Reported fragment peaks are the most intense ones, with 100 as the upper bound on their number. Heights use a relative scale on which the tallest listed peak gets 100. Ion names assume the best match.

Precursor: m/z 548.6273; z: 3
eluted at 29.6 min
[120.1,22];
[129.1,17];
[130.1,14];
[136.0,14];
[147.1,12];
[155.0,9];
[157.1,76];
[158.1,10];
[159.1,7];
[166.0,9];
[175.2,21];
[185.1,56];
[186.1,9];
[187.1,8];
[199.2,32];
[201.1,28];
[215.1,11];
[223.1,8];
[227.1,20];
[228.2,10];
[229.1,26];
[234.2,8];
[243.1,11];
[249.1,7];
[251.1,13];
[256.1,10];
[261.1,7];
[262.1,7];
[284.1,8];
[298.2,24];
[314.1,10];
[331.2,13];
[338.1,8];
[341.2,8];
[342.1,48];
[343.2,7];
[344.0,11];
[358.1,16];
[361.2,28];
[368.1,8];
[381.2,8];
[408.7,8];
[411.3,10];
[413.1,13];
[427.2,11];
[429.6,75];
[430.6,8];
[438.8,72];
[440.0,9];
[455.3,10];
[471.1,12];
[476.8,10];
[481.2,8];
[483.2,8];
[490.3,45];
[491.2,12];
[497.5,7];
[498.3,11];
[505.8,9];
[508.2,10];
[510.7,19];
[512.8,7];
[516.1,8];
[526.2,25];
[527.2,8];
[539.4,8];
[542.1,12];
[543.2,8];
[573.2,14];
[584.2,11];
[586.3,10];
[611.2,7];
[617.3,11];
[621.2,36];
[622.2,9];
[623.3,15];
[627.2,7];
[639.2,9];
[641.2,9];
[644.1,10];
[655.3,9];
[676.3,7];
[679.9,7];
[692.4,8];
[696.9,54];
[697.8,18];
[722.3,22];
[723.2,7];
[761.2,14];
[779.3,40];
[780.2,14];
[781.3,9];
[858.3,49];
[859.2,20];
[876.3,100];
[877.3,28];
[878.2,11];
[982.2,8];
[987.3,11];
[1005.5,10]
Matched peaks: {"a2": 157.1, "y1": 175.2, "b2": 185.1, "y2-18": 256.1, "b3": 298.2, "y3": 361.2, "b4": 411.3, "y8^2+": 438.8, "y4": 490.3, "y4 iso1": 491.2, "a5": 498.3, "b5": 526.2, "b5 iso1": 527.2, "y11^2+": 617.3, "y5": 621.2, "y5 iso1": 622.2, "y6": 722.3, "y6 iso1": 723.2, "y7": 779.3, "y7 iso1": 780.2, "y8": 876.3, "y8 iso1": 877.3, "y9 or b10-18": 1005.5}
Call: AILLDLEPGTMESVR [99%]
Mods: none
Formula: C71H122N18O24S
Monoisotopic mass: 1642.8600 Da
Precursor error: +0.0 ppm
Protein match: Tubulin beta-3 chain (betaTub60D, P08841)
Observed mass: 1642.860 Da
Order not shown by the fragments: A1-I2, L6-E7, S13-V14

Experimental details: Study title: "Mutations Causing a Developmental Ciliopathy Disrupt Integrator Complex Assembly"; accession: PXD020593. The study covers Drosophila melanogaster and Homo sapiens. Recorded for this sample: strain: S2. Enzymatic digestion was performed using trypsin. Mass spectrometer: Orbitrap Fusion. The fragment scans are low resolution (about ±0.5 m/z).